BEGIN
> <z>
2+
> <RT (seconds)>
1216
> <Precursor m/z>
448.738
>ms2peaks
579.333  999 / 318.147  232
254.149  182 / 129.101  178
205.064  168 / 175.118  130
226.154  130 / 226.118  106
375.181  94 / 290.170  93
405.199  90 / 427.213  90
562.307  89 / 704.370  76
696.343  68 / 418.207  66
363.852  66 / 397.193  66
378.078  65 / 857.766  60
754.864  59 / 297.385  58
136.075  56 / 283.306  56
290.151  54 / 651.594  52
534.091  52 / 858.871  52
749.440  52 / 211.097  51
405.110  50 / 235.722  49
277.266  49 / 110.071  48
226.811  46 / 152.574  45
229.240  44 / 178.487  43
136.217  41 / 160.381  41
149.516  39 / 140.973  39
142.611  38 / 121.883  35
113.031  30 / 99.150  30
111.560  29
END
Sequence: M(ox)GIPAHVR (probable, 95%)
Modified residues: oxidation on M1; Share of listed intensity explained: 48%; Source protein: Sodium:dicarboxylate symporter (Fjoh_1513, A5FJS7); Position in protein: 282-289
Fragment matches: 579.333 (y5); 318.147 (b3); 254.149 (b3-CH4SO); 205.064 (b2); 175.118 (y1); 290.170 (y5²⁺); 562.307 (y5-NH3); 290.151 (a3); 749.440 (y7); 110.071 (imm. H)

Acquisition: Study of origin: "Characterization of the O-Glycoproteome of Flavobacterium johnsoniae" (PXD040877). Organism(s): Flavobacterium johnsoniae UW101. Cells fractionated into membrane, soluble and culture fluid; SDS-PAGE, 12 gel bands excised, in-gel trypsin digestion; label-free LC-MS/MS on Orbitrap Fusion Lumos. Sample conditions: strain: UW101; material: soluble fraction; extract: SDS-PAGE gel bands, trypsin digest. The peptides come from proteins digested with trypsin. MS used: Orbitrap Fusion Lumos.